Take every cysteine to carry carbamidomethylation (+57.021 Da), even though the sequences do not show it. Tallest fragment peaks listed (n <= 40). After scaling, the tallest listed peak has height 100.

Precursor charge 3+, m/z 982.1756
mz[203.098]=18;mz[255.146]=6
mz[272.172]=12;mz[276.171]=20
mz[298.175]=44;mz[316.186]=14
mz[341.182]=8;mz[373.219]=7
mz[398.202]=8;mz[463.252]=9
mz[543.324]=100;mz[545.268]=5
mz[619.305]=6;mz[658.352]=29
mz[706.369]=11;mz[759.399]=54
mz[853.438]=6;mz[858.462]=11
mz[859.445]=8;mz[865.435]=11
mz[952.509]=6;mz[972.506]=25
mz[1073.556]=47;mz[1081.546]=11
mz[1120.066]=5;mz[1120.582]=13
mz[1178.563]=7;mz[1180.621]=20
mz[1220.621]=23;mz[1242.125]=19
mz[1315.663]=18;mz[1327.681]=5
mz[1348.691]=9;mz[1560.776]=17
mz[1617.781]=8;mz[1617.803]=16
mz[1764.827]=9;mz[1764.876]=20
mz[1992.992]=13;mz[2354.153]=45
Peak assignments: 543.324: y5, 759.399: y7, 1073.556: y10, 2354.153: y21, 298.175: b3-H2O, 658.352: y6, 972.506: y9, 1220.621: y11, 1180.621: b10, 1764.876: y16, 276.171: internal-FK, 203.098: b2, 1560.776: y14, 1617.803: y15, 316.186: b3, 1992.992: y18, 272.172: y2, 706.369: b6, 1081.546: b9, 858.462: y8, 1348.691: y12, 463.252: b4, 341.182: internal-PDK, 398.202: internal-GPDK, 373.219: y3, 853.438: b7, 255.146: y2-NH3, 952.509: b8, 1327.681: b11, 1120.066: y20^2
Best candidate: TTIFKDFVEVFGPDKFTNVTN(deam)GITPR - high, 99%
Mods: deamidation on N21
Monoisotopic mass: 2943.5018 Da
Mass error: +1.1 ppm
Cleavages seen: 21 of 25
Organism: Sordaria macrospora
Order not fixed by the main ion series: P13-D14, G22-I23, P25-R26

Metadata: The sample originates from Sordaria macrospora. Peptides were produced with trypsin as the protease.